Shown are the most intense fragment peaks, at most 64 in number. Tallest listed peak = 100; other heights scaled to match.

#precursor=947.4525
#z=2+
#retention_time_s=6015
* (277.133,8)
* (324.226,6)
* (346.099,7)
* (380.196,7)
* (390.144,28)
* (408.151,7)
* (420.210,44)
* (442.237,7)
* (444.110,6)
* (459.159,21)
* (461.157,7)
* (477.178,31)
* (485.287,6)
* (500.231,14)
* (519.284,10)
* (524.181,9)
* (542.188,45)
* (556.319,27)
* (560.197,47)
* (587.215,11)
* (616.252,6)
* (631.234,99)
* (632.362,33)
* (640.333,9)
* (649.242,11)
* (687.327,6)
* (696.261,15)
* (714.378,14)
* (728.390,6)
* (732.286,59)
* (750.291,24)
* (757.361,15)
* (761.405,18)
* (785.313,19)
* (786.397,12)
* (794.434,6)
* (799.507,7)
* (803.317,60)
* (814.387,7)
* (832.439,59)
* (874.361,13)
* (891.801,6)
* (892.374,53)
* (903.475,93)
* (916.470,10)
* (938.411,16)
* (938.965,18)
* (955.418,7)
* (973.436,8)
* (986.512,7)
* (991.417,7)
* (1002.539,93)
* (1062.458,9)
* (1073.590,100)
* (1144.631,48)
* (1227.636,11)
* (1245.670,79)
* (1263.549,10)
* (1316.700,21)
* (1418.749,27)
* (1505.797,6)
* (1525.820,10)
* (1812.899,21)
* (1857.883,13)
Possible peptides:
1) [+42.0106]-AM[+15.9949]ESTATAAVAAELVSADK	99%
PTMs: acetylation on the N-terminus and oxidation on M2
Precursor error: -7.0 ppm
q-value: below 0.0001
Protein's organism: Homo sapiens
Observed mass: 1892.890 Da
Order taken from the database: A1-T5, S16-K19
Peaks accounted for: y11 (1073.59), b6-18 (631.23), y10 (1002.54), y9 (903.48), y13 (1245.67), b8-18 (803.32), b7-18 (732.29), y8 (832.44), b9 (892.37), y12 (1144.63), b5-18 (560.20), y4 (420.21), y6 (632.36), b7 (750.29), b4-18 (459.16), y14 (1316.70), y7 (761.41), b9-18 (874.36), y13-18 (1227.64), b6 (649.24), y5 (519.28), b11 (1062.46), b10-18 (973.44)

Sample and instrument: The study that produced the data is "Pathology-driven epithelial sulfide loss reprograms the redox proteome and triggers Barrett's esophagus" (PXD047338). The material is from Homo sapiens. Experimental condition: material: esophageal biopsy. The peptides result from digestion with trypsin. These spectra were measured on timsTOF Pro 2.